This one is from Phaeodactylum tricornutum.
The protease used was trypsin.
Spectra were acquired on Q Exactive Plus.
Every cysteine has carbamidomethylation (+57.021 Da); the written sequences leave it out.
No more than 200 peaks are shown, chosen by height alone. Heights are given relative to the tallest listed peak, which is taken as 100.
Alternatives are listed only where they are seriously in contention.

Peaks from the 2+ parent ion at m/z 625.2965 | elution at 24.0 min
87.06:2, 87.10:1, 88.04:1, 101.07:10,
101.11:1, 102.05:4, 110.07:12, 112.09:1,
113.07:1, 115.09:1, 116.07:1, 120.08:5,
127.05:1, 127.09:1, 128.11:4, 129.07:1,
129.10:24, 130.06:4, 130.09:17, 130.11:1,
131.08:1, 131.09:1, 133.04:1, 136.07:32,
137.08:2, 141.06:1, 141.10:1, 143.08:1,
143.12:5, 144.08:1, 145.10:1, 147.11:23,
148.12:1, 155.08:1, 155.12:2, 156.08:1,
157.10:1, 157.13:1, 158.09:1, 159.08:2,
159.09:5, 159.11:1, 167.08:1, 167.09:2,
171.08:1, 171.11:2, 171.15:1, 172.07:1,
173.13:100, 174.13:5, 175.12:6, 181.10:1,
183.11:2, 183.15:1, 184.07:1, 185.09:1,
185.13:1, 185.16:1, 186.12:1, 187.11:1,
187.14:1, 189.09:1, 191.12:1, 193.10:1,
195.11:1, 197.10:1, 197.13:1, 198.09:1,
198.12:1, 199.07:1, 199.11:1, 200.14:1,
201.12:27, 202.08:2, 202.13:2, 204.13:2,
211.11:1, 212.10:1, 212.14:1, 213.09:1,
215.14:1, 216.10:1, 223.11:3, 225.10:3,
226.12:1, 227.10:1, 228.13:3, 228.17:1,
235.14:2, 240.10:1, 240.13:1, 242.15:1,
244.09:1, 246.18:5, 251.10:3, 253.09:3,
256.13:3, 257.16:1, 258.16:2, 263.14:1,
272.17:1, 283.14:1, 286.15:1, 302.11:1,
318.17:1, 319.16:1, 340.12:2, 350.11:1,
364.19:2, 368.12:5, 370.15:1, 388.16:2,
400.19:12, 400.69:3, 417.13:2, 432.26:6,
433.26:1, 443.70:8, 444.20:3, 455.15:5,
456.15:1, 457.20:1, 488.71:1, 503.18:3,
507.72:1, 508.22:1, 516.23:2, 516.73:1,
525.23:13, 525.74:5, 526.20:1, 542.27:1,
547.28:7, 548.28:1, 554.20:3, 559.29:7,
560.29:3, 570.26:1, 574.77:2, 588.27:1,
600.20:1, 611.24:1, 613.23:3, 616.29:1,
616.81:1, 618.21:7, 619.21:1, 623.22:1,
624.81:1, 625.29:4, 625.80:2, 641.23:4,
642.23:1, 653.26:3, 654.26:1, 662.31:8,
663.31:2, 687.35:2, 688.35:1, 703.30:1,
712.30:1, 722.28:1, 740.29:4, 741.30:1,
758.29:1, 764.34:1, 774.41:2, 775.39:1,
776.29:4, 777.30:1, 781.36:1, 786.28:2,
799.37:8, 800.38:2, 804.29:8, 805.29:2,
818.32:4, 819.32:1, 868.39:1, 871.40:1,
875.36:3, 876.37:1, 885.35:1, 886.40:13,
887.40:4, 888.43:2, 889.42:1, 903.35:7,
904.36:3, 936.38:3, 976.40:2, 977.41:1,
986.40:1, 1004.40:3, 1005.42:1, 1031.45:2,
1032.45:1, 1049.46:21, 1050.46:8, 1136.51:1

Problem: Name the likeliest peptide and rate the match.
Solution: TVYSHDDWVK [0.99]

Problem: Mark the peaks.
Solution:
ion	m/z
y1	147.11
y2	246.18
y3	432.26
y4	547.28
y5	662.31
y6	799.37
y6 2+	400.19
y7	886.40
y7 2+	443.70
y8	1049.46
y8 2+	525.23
y9 2+	574.77
b2	201.12
b3	364.19
b5	588.27
b6	703.30
b7	818.32
b8	1004.40
y1-H2O	129.10
y1-NH3	130.09
y2-H2O	228.17
y6-H2O	781.36
y7-H2O	868.39
y8-H2O	1031.45
y8-H2O 2+	516.23
b2-H2O	183.11
b5-H2O	570.26
b8-H2O	986.40
a2	173.13
a8	976.40
SH-CO internal	197.10
YS-CO internal	223.11
SH internal	225.10
VY-CO internal	235.14
YS internal	251.10
HD internal	253.09
VY internal	263.14
WV internal	286.15
DW internal	302.11
SHD internal	340.12
HDD internal	368.12
YSH-H2O internal	370.15
YSH internal	388.16
DDW internal	417.13
SHDD internal	455.15
YSHD internal	503.18
HDDW internal	554.20
Imm-D	88.04
Imm-K	101.11
Imm-H	110.07
Imm-Y	136.07
Imm-W	159.09
y1-H2O iso1	130.11
y1-NH3 iso1	131.09
Imm-Y iso1	137.08
y1 iso1	148.12
a2 iso1	174.13
b2 iso1	202.13
y6 2+ iso1	400.69
y3 iso1	433.26
y7 2+ iso1	444.20
SHDD internal iso1	456.15
y8-H2O 2+ iso1	516.73
y8 2+ iso1	525.74
y5 iso1	663.31
y6 iso1	800.38
b7 iso1	819.32
y7 iso1	887.40
a8 iso1	977.41
y8-H2O iso1	1032.45
y8 iso1	1050.46

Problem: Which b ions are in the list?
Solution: b2, b3, b5, b6, b7 and b8.